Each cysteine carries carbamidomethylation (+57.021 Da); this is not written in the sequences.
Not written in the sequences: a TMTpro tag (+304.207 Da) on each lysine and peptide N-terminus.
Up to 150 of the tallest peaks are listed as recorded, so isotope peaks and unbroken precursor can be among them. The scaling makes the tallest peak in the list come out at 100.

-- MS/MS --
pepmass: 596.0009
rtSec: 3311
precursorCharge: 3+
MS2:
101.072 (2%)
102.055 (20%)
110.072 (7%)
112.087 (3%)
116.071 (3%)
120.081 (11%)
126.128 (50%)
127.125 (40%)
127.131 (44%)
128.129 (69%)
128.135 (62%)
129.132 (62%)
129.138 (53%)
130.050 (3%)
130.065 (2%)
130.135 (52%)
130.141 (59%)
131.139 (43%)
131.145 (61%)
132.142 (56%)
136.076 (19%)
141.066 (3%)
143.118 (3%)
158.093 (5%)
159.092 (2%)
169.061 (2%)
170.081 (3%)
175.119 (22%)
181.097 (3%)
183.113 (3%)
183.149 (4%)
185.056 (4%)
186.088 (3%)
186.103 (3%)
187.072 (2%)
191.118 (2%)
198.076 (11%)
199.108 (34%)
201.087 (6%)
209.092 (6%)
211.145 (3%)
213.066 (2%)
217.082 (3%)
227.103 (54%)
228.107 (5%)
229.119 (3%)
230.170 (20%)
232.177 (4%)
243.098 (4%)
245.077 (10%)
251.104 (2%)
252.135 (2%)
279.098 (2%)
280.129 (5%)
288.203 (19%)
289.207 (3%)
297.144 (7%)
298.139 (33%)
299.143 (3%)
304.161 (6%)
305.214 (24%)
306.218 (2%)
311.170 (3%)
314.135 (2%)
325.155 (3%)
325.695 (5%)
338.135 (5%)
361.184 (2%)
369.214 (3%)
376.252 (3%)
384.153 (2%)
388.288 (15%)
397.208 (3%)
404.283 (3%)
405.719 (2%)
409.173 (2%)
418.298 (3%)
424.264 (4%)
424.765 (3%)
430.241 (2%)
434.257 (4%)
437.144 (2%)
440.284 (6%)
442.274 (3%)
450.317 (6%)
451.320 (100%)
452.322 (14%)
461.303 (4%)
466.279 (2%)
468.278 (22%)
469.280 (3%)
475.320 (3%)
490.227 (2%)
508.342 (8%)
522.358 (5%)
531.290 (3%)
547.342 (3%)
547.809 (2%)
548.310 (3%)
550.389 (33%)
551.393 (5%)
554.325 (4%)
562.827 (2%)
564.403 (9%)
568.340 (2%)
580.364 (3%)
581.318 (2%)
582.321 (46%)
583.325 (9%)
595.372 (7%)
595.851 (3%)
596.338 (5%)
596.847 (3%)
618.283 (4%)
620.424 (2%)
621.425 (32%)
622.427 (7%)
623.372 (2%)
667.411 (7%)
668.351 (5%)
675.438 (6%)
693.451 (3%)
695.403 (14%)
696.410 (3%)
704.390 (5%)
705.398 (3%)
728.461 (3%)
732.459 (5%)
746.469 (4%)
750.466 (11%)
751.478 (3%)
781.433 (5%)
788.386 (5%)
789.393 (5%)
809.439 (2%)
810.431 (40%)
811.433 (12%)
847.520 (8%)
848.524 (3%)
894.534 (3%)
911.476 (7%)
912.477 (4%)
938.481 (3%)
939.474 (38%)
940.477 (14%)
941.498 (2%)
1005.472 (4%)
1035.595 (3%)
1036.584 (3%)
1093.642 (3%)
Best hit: YNIDEPEAVK (prob. 99%)
Precursor error: +0.2 ppm
Intensity explained: 77%
Bond coverage: 9 of 9
Peak assignments: 451.320 y1, 128.129 reporter ion, 128.135 reporter ion, 129.132 reporter ion, 131.145 reporter ion, 130.141 reporter ion, 132.142 reporter ion, 227.103 int EP, 129.138 reporter ion, 130.135 reporter ion, 126.128 reporter ion, 582.321 b2, 127.131 reporter ion, 131.139 reporter ion, 127.125 reporter ion, 810.431 b4, 939.474 b5, 199.108 int EP-CO, 298.139 int PEA, 550.389 y2, 621.425 y3, 305.214 whole tag, 468.278 b1, 102.055 imm(E), 136.076 imm(Y), 695.403 b3, 940.477 b5 isotope, 452.322 y1 isotope, 811.433 b4 isotope, 750.466 y4, 245.077 int DE, 583.325 b2 isotope, 847.520 y5, 911.476 a5, 667.411 a3, 622.427 y3 isotope, 209.092 int EP-H2O, 201.087 int EA, 440.284 a1, 551.393 y2 isotope, 732.459 y4-H2O, 228.107 int EP isotope, 280.129 int PEA-H2O, 424.264 y5++, 912.477 a5 isotope, 554.325 a2, 848.524 y5 isotope, 397.208 int PEAV, 696.410 b3 isotope, 299.143 int PEA isotope, 469.280 b1 isotope, 424.765 y5++ isotope, 229.119 int ID, 217.082 int DE-CO, 306.218 whole tag isotope

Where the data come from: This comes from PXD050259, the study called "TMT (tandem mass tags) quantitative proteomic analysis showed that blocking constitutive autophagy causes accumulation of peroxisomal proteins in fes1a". Organism of origin: Arabidopsis thaliana. Sample details: material: seedlings; medium: MS solid medium. The protein sample was treated with trypsin for digestion. Peptides were fragmented with HCD and the spectra were recorded on Q Exactive HF.